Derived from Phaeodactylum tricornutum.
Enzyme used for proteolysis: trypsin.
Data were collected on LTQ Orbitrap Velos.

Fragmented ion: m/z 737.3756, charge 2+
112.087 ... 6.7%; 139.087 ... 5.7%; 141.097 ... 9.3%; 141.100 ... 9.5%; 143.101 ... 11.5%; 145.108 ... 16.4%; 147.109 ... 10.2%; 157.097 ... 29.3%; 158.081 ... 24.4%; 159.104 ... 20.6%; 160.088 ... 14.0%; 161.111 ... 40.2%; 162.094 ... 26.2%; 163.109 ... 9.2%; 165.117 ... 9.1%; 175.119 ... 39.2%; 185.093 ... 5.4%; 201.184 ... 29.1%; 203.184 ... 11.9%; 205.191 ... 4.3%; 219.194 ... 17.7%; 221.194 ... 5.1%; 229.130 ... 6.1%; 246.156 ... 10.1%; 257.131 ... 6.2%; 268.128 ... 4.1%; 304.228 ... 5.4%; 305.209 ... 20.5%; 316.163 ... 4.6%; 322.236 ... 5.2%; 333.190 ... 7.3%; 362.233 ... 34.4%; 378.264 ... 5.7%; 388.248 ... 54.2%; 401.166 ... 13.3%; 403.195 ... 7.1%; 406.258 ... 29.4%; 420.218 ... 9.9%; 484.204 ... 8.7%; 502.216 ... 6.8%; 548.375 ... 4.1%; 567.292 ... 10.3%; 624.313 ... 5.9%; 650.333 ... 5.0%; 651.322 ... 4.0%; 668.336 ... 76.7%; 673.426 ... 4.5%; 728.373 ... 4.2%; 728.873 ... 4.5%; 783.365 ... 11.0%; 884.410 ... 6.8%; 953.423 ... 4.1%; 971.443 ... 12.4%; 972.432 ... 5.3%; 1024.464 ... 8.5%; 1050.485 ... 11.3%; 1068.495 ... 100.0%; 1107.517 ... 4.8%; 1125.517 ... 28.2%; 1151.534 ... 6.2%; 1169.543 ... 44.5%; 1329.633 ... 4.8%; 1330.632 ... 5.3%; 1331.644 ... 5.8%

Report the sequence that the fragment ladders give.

For the precursor at m/z 737.3756 in charge state 2+, the neutral mass is 1472.737 Da.

y series, read from the C-terminus, starting from water plus a proton (19.018):
y1 175.119: +156.101 = R
y2 246.156: +71.037 = A
y3 333.190: +87.034 = S
y4 420.218: +87.028 = S
y5 567.292: +147.074 = F
y6 668.336: +101.044 = T
y7 783.365: +115.029 = D
y8 884.410: +101.045 = T
y9 971.443: +87.033 = S
y10 1068.495: +97.052 = P
The last y ion falls 405.25 short of MH+, which corresponds to T with the terminal +304.21

[iTRAQ8plex]-TPSTDTFSSAR matches; calculated mass 1472.741 Da.

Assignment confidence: firm
Peaks accounted for: 112.087 -> R-NH3 immonium; 175.119 -> y1; 229.130 -> y2-NH3; 246.156 -> y2; 316.163 -> y3-NH3; 333.190 -> y3; 378.264 -> a1; 401.166 -> internal PSTD; 403.195 -> y4-NH3; 406.258 -> b1; 420.218 -> y4; 502.216 -> internal PSTDT; 567.292 -> y5; 668.336 -> y6; 728.373 -> parent-H2O++; 728.873 -> parent-H2O++ iso1; 783.365 -> y7; 884.410 -> y8; 953.423 -> y9-H2O; 971.443 -> y9; 1050.485 -> y10-H2O; 1068.495 -> y10